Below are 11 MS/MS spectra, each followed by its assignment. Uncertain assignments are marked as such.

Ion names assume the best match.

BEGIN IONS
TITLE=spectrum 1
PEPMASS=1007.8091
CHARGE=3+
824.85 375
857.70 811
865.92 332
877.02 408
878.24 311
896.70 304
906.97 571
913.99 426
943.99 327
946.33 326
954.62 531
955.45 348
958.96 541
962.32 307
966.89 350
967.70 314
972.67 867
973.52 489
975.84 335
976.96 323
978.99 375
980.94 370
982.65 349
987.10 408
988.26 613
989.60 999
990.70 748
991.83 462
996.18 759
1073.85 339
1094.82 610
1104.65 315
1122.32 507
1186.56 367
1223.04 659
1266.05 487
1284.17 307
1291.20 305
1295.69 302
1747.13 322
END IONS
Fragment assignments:
ion	m/z
y8	972.67
y16(2+)	865.92
b15(2+)	824.85
b24(2+)	1295.69
y8+i	973.52
Match: TNQLPTSC(cam)DFQGQAVVTTTDPSIQPC(cam)R
Confidence in the match: toss-up, 60%
Close rivals: another sequence or form, toss-up, 40%

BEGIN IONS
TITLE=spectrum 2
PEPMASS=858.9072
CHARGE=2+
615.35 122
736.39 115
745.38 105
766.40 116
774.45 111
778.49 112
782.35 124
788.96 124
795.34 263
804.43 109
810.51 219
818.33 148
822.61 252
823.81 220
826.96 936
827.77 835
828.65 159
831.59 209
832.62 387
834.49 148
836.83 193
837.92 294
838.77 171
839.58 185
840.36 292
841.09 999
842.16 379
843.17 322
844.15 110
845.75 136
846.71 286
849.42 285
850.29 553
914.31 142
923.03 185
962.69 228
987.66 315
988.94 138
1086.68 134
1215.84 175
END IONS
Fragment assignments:
ion	m/z
y6	736.39
y8	987.66
y9	1086.68
y10	1215.84
p-H2O(2+)	850.29
Match: M(ox)AALVEVHNAVEM(ox)DR
Confidence in the match: very likely, 90%
Formula: C70H117N21O25S2
Error: +1.6 ppm
Explained intensity: 13%
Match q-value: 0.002
Order not shown by the fragments: M1-V5, H8-N9, A10-R15

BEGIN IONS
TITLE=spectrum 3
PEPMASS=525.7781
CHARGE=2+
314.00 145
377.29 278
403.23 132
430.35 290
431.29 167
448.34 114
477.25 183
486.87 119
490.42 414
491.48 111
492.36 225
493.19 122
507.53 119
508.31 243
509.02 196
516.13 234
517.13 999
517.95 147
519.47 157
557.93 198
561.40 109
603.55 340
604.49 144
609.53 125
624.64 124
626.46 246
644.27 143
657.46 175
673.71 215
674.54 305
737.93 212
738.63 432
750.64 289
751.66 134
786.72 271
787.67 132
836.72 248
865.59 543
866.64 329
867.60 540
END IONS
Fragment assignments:
ion	m/z
y3	377.29
y4	490.42
y5	603.55
y6	750.64
y7	865.59
b4	448.34
b5	561.40
b6	674.54
b4-H2O	430.35
b6-NH3	657.46
p-H2O(2+)	517.13
y4+i	491.48
y5+i	604.49
y6+i	751.66
y7+i	866.64
Match: ANDFLLTEK
Confidence in the match: near certain, 99%
Formula: C47H75N11O16
Error: +2.2 ppm
Explained intensity: 47%
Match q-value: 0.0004
Order not shown by the fragments: A1-N2, T7-K9

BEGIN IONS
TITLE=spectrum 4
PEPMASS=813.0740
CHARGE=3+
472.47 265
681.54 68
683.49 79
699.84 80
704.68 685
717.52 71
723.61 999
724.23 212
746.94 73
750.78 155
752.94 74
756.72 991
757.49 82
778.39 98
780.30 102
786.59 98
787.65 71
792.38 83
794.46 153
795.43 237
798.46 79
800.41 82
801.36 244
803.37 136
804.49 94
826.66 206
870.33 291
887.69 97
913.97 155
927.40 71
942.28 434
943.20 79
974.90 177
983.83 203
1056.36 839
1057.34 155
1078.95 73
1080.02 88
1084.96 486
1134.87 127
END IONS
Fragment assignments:
ion	m/z
y4	472.47
y7	723.61
y17(2+)	778.39
y18(2+)	826.66
y19(2+)	870.33
y21(2+)	942.28
y23(2+)	1056.36
y23(3+)	704.68
y24(2+)	1084.96
y25(3+)	756.72
b9	786.59
b18(2+)	801.36
b23(2+)	983.83
b8-H2O	681.54
b23-H2O(2+)	974.90
y26(3+) or y8	780.30
Match: VAVGPMGSSPSAAGGFVQGGGHGPLSR
Confidence in the match: very likely, 90%
Formula: C104H165N33O33S
Error: +1.4 ppm
Explained intensity: 70%
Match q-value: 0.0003
Order not shown by the fragments: V1-A2, P5-M6, G7-S8, S11-Q18, G21-G23, P24-R27

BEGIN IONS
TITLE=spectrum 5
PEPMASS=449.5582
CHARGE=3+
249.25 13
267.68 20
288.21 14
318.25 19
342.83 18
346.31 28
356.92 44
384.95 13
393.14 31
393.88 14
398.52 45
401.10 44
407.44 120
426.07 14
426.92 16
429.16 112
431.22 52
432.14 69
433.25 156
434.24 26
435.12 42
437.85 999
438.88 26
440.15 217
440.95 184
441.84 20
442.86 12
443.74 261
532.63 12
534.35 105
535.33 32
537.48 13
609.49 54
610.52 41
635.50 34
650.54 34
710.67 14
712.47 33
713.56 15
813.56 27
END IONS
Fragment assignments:
ion	m/z
y3	346.31
y4	433.25
y5	534.35
y6	635.50
b6	712.47
b6(2+)	356.92
b7	813.56
b7(2+)	407.44
p-H2O(3+)	443.74
y4+i	434.24
y5+i	535.33
b6+i	713.56
Match: AGHIWFTTSNGR
Confidence in the match: very likely, 90%
Formula: C60H87N19O17
Error: +0.0 ppm
Explained intensity: 29%
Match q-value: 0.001
Order not shown by the fragments: A1-F6, N10-R12

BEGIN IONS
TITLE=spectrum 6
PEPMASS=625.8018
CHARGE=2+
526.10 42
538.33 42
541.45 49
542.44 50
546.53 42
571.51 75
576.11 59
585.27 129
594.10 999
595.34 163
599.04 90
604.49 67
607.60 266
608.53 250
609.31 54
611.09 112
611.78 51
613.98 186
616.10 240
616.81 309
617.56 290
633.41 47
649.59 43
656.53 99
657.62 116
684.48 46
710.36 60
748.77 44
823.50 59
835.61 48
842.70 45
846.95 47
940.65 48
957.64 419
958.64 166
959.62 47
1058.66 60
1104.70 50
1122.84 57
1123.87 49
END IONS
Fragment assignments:
ion	m/z
y4	538.33
y5	595.34
y6	710.36
y7	823.50
b5	541.45
b6	656.53
b8	842.70
b9	957.64
b9-NH3	940.65
p-H2O(2+)	616.81
b9+i	958.64
Match: KGELLDGEDM(ox)K
Confidence in the match: near certain, 99%
Formula: C51H87N13O21S
Error: +2.4 ppm
Explained intensity: 29%
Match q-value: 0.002
Order not shown by the fragments: K1-L4, M10-K11

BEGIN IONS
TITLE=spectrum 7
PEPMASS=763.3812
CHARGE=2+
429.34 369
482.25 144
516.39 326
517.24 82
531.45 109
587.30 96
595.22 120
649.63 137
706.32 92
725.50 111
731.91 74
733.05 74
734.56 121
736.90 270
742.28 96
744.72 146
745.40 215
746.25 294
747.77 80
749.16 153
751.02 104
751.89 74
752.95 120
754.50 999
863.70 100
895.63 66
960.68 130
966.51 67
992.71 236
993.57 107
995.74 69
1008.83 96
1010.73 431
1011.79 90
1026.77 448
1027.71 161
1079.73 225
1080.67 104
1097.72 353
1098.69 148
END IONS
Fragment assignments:
ion	m/z
y4	429.34
y5	516.39
y6	587.30
y7	734.56
y8	863.70
y9	1026.77
y12(2+)	649.63
y13(2+)	706.32
b9	1010.73
b10	1097.72
b9-H2O	992.71
b10-H2O	1079.73
p-H2O(2+)	754.50
y5+i	517.24
b9-H2O+i	993.57
b9+i	1011.79
y9+i	1027.71
b10-H2O+i	1080.67
b10+i	1098.69
Match: DLATVYEFASPANK
Confidence in the match: near certain, 99%
Formula: C69H104N16O23
Error: +1.2 ppm
Explained intensity: 64%
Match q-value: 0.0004
Order not shown by the fragments: A3-V5, P11-K14

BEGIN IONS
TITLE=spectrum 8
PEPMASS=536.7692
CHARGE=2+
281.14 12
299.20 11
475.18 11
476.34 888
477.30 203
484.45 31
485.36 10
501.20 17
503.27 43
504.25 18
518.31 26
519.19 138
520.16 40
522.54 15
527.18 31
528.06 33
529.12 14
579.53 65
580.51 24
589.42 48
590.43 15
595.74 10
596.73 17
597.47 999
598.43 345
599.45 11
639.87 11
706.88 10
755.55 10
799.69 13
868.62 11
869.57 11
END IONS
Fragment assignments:
ion	m/z
y4	476.34
y5	589.42
b5	484.45
b6	597.47
b6-H2O	579.53
p-H2O(2+)	528.06
y4+i	477.30
b5+i	485.36
b6-H2O+i	580.51
y5+i	590.43
b6+i	598.43
Match: EGSPLIPSSW
Confidence in the match: very likely, 90%
Formula: C49H73N11O16
Error: +0.2 ppm
Explained intensity: 85%
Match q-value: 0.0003
Order not shown by the fragments: E1-L5, P7-W10

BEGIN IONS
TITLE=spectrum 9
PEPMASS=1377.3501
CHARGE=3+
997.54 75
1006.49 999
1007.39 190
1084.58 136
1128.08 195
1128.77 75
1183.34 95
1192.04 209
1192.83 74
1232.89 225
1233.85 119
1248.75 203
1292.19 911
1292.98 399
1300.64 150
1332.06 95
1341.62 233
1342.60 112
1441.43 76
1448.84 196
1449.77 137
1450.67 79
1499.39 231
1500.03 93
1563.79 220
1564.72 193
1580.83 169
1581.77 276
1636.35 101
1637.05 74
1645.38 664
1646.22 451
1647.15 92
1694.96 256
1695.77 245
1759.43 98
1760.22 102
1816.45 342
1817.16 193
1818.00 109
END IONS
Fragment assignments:
ion	m/z
y11	1232.89
y17	1817.16
y19(2+)	1006.49
y22(2+)	1192.04
y25(2+)	1341.62
y11+i	1233.85
y17+i	1818.00
Match: TLDAVNEVYETDVVSLQSRPPPNTNGTPNESVADVFVR
Confidence in the match: toss-up, 60%
Close rivals: another sequence or form, toss-up, 40%

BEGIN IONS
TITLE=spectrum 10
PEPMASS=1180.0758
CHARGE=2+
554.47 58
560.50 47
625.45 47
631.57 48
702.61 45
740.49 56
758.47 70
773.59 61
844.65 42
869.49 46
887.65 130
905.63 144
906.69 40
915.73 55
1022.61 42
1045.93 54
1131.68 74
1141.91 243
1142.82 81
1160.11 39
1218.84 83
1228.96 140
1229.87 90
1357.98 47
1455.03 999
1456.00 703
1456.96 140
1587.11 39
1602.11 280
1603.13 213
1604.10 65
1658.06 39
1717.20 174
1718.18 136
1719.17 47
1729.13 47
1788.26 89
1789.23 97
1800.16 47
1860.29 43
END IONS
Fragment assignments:
ion	m/z
y6	560.50
y7	631.57
y8	702.61
y9	773.59
y10	844.65
y11	915.73
y13	1141.91
y14	1228.96
y15	1357.98
y16	1455.03
y17	1602.11
y18	1717.20
y19	1788.26
y23(2+)	1022.61
b9	758.47
b10	905.63
b12	1131.68
b13	1218.84
b17	1587.11
b18	1658.06
b19	1729.13
b20	1800.16
b7-H2O	554.47
b8-H2O	625.45
b9-H2O	740.49
b10-H2O	887.65
b10+i	906.69
y13+i	1142.82
y14+i	1229.87
y16+i	1456.00
y17+i	1603.13
y18+i	1718.18
y19+i	1789.23
Match: SIDGGAAADFPESPEAAAAAGLVSGK
Confidence in the match: near certain, 99%
Formula: C101H159N27O38
Error: +1.3 ppm
Explained intensity: 91%
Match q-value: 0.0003
Order not shown by the fragments: S1-D3, G4-A7, P14-E15, G21-K26

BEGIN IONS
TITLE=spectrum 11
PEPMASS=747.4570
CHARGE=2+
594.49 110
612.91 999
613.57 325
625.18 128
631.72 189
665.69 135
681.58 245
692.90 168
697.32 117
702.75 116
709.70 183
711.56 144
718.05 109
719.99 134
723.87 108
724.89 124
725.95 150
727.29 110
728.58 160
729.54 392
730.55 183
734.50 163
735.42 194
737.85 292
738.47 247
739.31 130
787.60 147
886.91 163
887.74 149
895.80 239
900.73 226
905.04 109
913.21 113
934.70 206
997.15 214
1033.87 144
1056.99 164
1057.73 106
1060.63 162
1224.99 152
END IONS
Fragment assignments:
ion	m/z
y8	787.60
y9	900.73
y11	1056.99
y13	1224.99
y13(2+)	612.91
b7	594.49
Match: VGLPAGVLNVVTGLGK
Confidence in the match: very likely, 90%
Formula: C68H120N18O19
Error: +1.2 ppm
Explained intensity: 24%
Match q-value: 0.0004
Order not shown by the fragments: V1-L3, P4-A5, G6-V7, N9-K16

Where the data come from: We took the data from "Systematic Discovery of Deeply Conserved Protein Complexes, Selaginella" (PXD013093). Source organism: Selaginella moellendorffii. Protease used: trypsin. The mass spectrometer used for acquisition was Orbitrap Fusion Lumos. Fragment masses are of low resolution, good to about 0.5 m/z.